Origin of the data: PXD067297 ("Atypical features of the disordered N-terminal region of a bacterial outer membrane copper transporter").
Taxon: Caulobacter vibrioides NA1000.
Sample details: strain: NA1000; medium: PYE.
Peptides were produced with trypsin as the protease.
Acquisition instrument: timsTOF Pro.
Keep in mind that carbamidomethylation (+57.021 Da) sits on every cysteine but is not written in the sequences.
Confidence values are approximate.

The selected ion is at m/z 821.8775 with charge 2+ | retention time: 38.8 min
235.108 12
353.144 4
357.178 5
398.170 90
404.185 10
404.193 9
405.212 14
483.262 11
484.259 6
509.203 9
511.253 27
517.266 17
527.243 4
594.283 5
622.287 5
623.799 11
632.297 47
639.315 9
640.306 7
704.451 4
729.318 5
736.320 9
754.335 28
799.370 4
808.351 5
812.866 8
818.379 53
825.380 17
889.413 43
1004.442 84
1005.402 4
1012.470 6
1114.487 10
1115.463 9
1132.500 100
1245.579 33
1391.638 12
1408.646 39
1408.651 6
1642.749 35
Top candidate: AYYIQDAWDLNDR
Probability: 0.99
Alternatives: none close
Monoisotopic mass: 1641.7423 Da; Precursor error: -1.1 ppm; Matched intensity: 86%; Backbone bonds with an ion: 9 of 12; Protein match: OAR protein (CCNA_00974, A0A0H3C6X0); Location: 553-565; Protein's organism: Caulobacter vibrioides
Ion assignments: 404.185: y3, 517.266: y4, 632.297: y5, 818.379: y6, 889.413: y7, 1004.442: y8, 1132.500: y9, 1245.579: y10, 1408.651: y11, 235.108: b2, 398.170: b3, 511.253: b4, 639.315: b5, 754.335: b6, 825.380: b7, 1114.487: y9-18, 1115.463: y9-17, 1391.638: y11-17, 622.287: b5-17, 736.320: b6-18, 808.351: b7-17, 483.262: a4, 812.866: precursor-18(2+), 1642.749: precursor, 357.178: internal-IQD, 405.212: internal-YIQ